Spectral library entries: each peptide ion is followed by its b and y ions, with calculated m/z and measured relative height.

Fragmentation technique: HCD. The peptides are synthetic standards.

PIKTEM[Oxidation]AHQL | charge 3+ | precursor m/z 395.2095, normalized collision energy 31
132.1019=10000(y1) 211.1441=7363(b2) 260.1605=2856(y2) 339.2391=1758(b3) 397.2194=4614(y3) 440.2867=879(b4) 462.7340=4944(b8^2) 468.2565=2966(y4) 487.2422=5605(y8^2) 526.7633=1318(b9^2)
543.7842=1208(y9^2) 569.3293=879(b5) 615.2919=1648(y5) 716.3647=769(b6) 787.4019=2637(b7) 845.3822=7471(y7) 973.4772=1318(y8)

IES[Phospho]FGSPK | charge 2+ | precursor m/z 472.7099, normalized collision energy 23
147.1128=700(y1) 243.1339=7100(b2) 244.1656=2600(y2) 331.1976=700(y3) 388.2191=1400(y4) 410.1323=900(b3) 416.1678=900(y7^2) 535.2875=1600(y5) 701.2542=100(b6) 702.2858=10000(y6)
831.3284=5298(y7)

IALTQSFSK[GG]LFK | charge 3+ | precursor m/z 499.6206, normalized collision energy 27
147.1128=2600(y1) 185.1284=9702(b2) 294.1812=3799(y2) 298.2125=900(b3) 368.7213=900(y5^2) 399.2602=900(b4) 407.2653=1600(y3) 485.7715=1000(y7^2) 527.3188=900(b5) 549.8007=2000(y8^2)
600.3246=7998(y9^2) 614.3508=1200(b6) 649.4032=2500(y4) 656.8666=9199(y10^2) 692.3852=9702(y11^2) 736.4352=10000(y5) 883.5036=4900(y6) 970.5356=9502(y7) 1098.5942=3401(y8) 1199.6418=1700(y9)

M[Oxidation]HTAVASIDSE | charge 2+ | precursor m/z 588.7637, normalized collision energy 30
148.0604=6201(y1) 235.0925=10000(y2) 285.1016=3401(b2) 350.1194=2700(y3) 357.6656=700(b7^2) 386.1493=1300(b3) 457.1864=2600(b4) 471.7211=700(b9^2) 556.2548=4800(b5) 627.2919=5200(b6)
714.3239=5698(b7) 827.4080=1400(b8) 942.4349=3899(b9)

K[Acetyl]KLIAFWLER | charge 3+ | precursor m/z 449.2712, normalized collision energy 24
175.1190=900(y1) 209.1264=500(y3^2) 298.7101=500(b5^2) 299.2078=400(b2) 302.1661=1700(y4^2) 304.1616=2700(y2) 372.2444=500(b6^2) 375.7003=1700(y5^2) 412.2918=500(b3) 417.2456=10000(y3)
465.2840=800(b7^2) 525.3759=1100(b4) 596.4130=4800(b5) 603.3250=9800(y4) 743.4814=4900(b6) 750.3933=2400(y5) 821.4304=500(y6) 929.5607=700(b7)

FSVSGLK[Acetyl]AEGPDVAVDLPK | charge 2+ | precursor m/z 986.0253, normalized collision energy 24
235.1077=500(b2) 244.1656=3701(y2) 334.1761=100(b3) 357.2496=1300(y3) 421.2082=500(b4) 472.2766=1899(y4) 478.2296=400(b5) 571.3450=1000(y5) 591.3137=900(b6) 642.3821=1700(y6)
690.8721=500(y13^2) 741.4505=700(y7) 747.4141=600(y14^2) 761.4192=2000(b7) 775.9249=400(y15^2) 819.4409=2200(y16^2) 832.4564=1200(b8) 868.9751=1100(y17^2) 912.4911=200(y18^2) 953.5302=3601(y9)
961.4989=1801(b9) 1010.5517=9800(y10) 1018.5204=900(b10) 1139.5942=7300(y11) 1210.6313=10000(y12) 1329.6685=600(b13) 1380.7369=5898(y13) 1400.7056=200(b14) 1493.8210=800(y14) 1499.7740=500(b15)
1550.8424=1600(y15) 1614.8010=500(b16) 1637.8745=600(y16) 1727.8850=700(b17)

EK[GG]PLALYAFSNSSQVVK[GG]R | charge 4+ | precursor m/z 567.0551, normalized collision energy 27
175.1190=1899(y1) 372.1878=1300(b2) 383.7265=800(b6^2) 415.7458=600(y6^2) 417.2568=2700(y2) 459.2618=400(y7^2) 465.2582=1600(b7^2) 500.5916=900(y12^3) 500.7767=700(b8^2) 516.3253=5698(y3)
538.2863=500(y13^3) 559.7993=4299(y9^2) 582.3246=600(b4) 615.3937=4600(y4) 633.3335=8198(y10^2) 653.3617=5698(b5) 668.8521=5898(y11^2) 718.3644=600(b12^2) 743.4523=2900(y5) 750.3837=5000(y12^2)
766.4457=10000(b6) 830.4843=3000(y6) 917.5163=2500(y7) 929.5091=1700(b7) 1000.5462=1400(b8) 1031.5592=1300(y8) 1118.5913=1400(y9)

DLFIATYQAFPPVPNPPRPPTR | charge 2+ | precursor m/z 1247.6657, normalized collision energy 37
175.1190=2000(y1) 229.1183=4600(b2) 373.2194=400(y3) 376.1867=10000(b3) 470.2722=5400(y4) 489.2708=2800(b4) 560.3079=2300(b5) 614.3515=600(y11^2) 661.3555=1700(b6) 662.8779=5000(y12^2)
736.4120=1400(y13^2) 771.9306=600(y14^2) 820.4788=2600(y7) 824.4189=500(b7) 917.4916=1200(y16^2) 968.0154=900(y17^2) 1003.5340=600(y18^2) 1023.5146=600(b9) 1031.5745=1899(y9) 1190.1522=3999(y21^2)
1227.6957=900(y11) 1324.7484=3799(y12) 1471.8169=600(y13) 1542.8540=600(y14)

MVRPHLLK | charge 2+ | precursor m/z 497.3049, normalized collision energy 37
147.1128=3799(y1) 231.1162=300(b2) 260.1969=2200(y2) 311.1681=4399(b5^2) 367.7101=1400(b6^2) 373.2809=400(y3) 387.2173=1899(b3) 424.2522=200(b7^2) 484.2701=200(b4) 607.3926=400(y5)
621.3290=10000(b5) 734.4130=3000(b6) 763.4937=500(y6) 847.4971=1000(b7) 862.5621=300(y7)

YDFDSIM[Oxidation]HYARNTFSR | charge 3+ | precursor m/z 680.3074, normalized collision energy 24
175.1190=400(y1) 279.0975=5898(b2) 390.7092=200(y6^2) 409.2194=100(y3) 426.1660=500(b3) 426.2278=400(y7^2) 507.7594=800(y8^2) 510.2671=100(y4) 541.1929=1000(b4) 576.2889=1600(y9^2)
624.3100=300(y5) 628.2249=300(b5) 649.8066=3000(y10^2) 706.3486=1400(y11^2) 749.8646=5000(y12^2) 807.3781=6499(y13^2) 880.9123=10000(y14^2) 932.9016=200(b15^2) 938.4258=4700(y15^2)